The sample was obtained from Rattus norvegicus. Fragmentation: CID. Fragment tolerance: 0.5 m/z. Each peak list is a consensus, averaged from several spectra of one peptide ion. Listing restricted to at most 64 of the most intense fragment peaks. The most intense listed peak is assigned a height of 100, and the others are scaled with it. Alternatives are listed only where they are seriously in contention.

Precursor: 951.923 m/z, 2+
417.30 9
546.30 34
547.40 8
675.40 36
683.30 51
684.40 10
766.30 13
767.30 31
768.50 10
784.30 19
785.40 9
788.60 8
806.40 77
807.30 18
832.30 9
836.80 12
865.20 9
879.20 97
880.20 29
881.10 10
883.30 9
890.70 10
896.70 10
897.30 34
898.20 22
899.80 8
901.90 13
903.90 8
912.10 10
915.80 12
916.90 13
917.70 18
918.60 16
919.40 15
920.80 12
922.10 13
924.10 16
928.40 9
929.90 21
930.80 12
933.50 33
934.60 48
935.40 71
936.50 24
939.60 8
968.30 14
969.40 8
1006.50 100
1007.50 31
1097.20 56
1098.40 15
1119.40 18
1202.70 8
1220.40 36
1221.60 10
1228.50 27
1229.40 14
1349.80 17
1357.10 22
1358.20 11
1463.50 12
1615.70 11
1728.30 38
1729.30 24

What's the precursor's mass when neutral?
Using (m/z − 1.00728) × 2, the mass is 1901.831 Da.

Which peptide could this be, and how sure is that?
Q(-17.03)QEANETLAEMEEELR
ID confidence: 99%
Alternatives: none

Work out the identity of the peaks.
417.30 = y3 | 546.30 = y4 | 547.40 = y4 isotope | 675.40 = y5 | 683.30 = b6 | 684.40 = b6 isotope | 766.30 = b7-H2O | 767.30 = b7-NH3 | 784.30 = b7 | 785.40 = b7 isotope | 788.60 = y6-H2O | 806.40 = y6 | 807.30 = y6 isotope | 832.30 = y14^2 | 896.70 = y15^2 | 897.30 = b8 | 898.20 = b8 isotope | 935.40 = y7 | 936.50 = y7 isotope | 968.30 = b9 | 969.40 = b9 isotope | 1006.50 = y8 | 1007.50 = y8 isotope | 1119.40 = y9 | 1202.70 = y10-H2O | 1220.40 = y10 | 1221.60 = y10 isotope | 1228.50 = b11 | 1229.40 = b11 isotope | 1349.80 = y11 | 1463.50 = y12 | 1615.70 = b14

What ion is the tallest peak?
Ion y8 is the peak at m/z 1006.50: the last 8 residues (AEMEEELR), charge 1+.